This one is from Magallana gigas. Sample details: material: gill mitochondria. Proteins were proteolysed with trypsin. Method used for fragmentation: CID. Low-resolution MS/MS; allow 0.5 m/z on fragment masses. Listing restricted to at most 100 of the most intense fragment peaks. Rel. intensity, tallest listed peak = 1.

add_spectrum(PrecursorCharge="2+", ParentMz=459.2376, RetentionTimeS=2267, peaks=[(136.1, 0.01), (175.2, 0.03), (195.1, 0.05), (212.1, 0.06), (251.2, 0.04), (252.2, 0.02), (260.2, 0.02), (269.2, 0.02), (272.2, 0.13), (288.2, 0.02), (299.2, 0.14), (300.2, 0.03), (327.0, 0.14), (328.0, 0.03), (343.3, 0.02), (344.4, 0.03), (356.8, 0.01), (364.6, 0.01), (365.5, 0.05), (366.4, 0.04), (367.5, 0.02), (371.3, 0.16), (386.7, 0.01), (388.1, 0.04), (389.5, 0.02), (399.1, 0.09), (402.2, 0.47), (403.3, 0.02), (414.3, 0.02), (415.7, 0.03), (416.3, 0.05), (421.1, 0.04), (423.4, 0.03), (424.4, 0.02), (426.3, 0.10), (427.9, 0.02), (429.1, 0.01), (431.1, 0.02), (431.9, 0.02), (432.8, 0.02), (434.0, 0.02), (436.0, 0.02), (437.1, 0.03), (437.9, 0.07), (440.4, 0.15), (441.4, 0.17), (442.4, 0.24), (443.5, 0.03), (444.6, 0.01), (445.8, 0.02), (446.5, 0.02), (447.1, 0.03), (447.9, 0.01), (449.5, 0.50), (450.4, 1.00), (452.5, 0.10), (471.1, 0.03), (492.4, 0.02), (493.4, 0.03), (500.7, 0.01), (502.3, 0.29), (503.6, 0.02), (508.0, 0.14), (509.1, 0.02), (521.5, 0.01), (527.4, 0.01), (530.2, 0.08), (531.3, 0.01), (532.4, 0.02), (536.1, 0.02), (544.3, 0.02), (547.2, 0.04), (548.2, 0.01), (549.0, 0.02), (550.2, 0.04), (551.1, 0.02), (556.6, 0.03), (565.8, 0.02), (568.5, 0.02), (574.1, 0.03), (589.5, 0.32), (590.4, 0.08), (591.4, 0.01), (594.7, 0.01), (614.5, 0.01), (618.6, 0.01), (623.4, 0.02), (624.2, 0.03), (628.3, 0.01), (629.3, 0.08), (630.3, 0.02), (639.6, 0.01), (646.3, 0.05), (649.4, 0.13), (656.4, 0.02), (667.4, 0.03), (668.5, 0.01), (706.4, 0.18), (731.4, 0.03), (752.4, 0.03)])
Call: NPGFMVPR (very high)
PTMs: none
Precursor error: +1.9 ppm
Share of listed intensity explained: 44%
Cleavages seen: 7 of 7
Organism: Magallana gigas
Measured neutral mass: 916.461 Da
Order taken from the database: none
What each peak is:
y(1): 175.2
b(2)-NH3: 195.1
b(2): 212.1
b(3)-H2O: 251.2
b(3): 269.2
y(2): 272.2
y(3): 371.3
y(7)++: 402.2
b(4): 416.3
precursor-H2O++: 450.4
y(4): 502.3
b(5)-NH3: 530.2
b(5)-NH3 M+1: 531.3
b(5): 547.2
b(5) M+1: 548.2
b(6)-NH3: 629.3
b(6)-NH3 M+1: 630.3
b(6): 646.3
y(5): 649.4
y(6): 706.4